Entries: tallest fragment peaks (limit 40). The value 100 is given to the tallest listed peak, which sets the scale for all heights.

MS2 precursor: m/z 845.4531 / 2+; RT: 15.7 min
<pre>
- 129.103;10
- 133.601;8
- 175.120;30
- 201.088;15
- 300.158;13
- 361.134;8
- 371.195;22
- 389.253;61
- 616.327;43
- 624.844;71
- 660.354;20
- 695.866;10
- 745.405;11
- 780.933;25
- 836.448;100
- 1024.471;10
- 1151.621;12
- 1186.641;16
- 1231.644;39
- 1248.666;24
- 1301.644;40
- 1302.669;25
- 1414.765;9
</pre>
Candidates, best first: {"EAVAAPPAPPREDITR": "99%"}
Mods: none | Formula: C73H120N22O24 | Calculated monoisotopic mass: 1688.8846 Da | Error: +4.2 ppm | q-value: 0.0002 | Protein match: TIGR03960 family radical SAM protein (C3Y92_12395, A0A4P6I2C5) | Order not fixed by the main ion series: P7-E12, I14-T15
Peak assignments: 836.45 -> precursor-H2O++ | 624.84 -> y(11)++ | 389.25 -> y(3) | 616.33 -> y(11)-NH3++ | 1301.64 -> b(13) | 1231.64 -> y(11)-NH3 | 175.12 -> y(1) | 780.93 -> y(15)++ | 1302.67 -> y(12)-NH3 | 1248.67 -> y(11) | 371.20 -> b(4) | 660.35 -> y(12)++ | 1186.64 -> b(12) | 201.09 -> b(2) | 300.16 -> b(3) | 1151.62 -> y(10) | 745.41 -> y(14)++ | 695.87 -> y(13)++

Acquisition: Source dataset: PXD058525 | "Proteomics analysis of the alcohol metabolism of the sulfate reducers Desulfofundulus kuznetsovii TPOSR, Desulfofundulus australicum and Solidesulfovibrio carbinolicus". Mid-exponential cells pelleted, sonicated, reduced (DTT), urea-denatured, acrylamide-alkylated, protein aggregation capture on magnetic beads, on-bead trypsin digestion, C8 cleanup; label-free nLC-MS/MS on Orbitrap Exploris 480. Sample details: material: cells; genotype: wild type; treatment: electron donor: ethanol; dose: 20 mM; medium: sulfate basal medium with cobalt and vitamin B12; time: mid-exponential phase. Proteins were proteolysed with trypsin. The mass spectrometer used was Orbitrap Exploris 480, with HCD as the fragmentation method.